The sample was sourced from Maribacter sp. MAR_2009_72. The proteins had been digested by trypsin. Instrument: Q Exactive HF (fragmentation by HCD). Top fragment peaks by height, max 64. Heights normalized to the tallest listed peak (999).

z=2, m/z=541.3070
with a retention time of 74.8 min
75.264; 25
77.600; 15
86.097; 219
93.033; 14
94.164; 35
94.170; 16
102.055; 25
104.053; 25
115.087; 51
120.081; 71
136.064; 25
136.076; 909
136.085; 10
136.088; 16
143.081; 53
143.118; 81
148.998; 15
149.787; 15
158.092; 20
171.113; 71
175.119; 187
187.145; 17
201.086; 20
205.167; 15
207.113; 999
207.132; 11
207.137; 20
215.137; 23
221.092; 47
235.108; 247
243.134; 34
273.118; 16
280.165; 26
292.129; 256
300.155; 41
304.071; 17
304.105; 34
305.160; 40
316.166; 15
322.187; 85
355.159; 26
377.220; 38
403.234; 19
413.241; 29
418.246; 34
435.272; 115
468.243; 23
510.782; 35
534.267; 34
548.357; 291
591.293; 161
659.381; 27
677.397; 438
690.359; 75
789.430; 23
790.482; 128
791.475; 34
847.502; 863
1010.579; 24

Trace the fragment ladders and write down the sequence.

The neutral mass is 1080.599 Da for the 2+ precursor at m/z 541.3070.

From a start of water plus a proton (19.018), the y ions read from the C-terminal end:
y1 175.119: +156.101 = R
y2 322.187: +147.068 = F
y3 435.272: +113.085 = L/I
y4 548.357: +113.085 = L/I
y5 677.397: +129.040 = E
y6 790.482: +113.085 = L/I
y7 847.502: +57.020 = G
Whole peptide (MH+) minus the last y ion: 234.10 = a mass that would fit A + Y, or F + S, or H + P

b series | from N-terminus | start H+ (1.007):
b2 235.108: +234.101 = a mass that would fit A + Y, or F + S, or H + P
b3 292.129: +57.021 = G

Combined: <gap 234.101>GLELLFR. These steps give only the mass of each gap. Read L as L or I.

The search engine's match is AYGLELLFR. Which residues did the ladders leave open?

The gap of 234.101 is AY, calculated 234.100.
The whole peptide comes to 1080.597 Da, against 1080.599 measured.

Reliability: very strong, 99%
Fragment assignments:
* 175.119 = y1
* 322.187 = y2
* 435.272 = y3
* 548.357 = y4
* 677.397 = y5
* 790.482 = y6
* 847.502 = y7
* 235.108 = b2
* 292.129 = b3
* 158.092 = y1-NH3
* 305.160 = y2-NH3
* 418.246 = y3-NH3
* 659.381 = y5-H2O
* 207.113 = a2
* 143.118 = int GL-CO
* 171.113 = int GL
* 215.137 = int LE-CO
* 221.092 = int YG
* 243.134 = int LE
* 300.155 = int GLE
* 413.241 = int GLEL
* 86.097 = imm. L/I
* 102.055 = imm. E
* 120.081 = imm. F
* 136.076 = imm. Y
Likely interfering peptide: AAETLFPTVVGMIDR/3 at m/z 540.62, with b2 143.081, y4 534.267, y5 591.293, y6 690.359, y7 789.430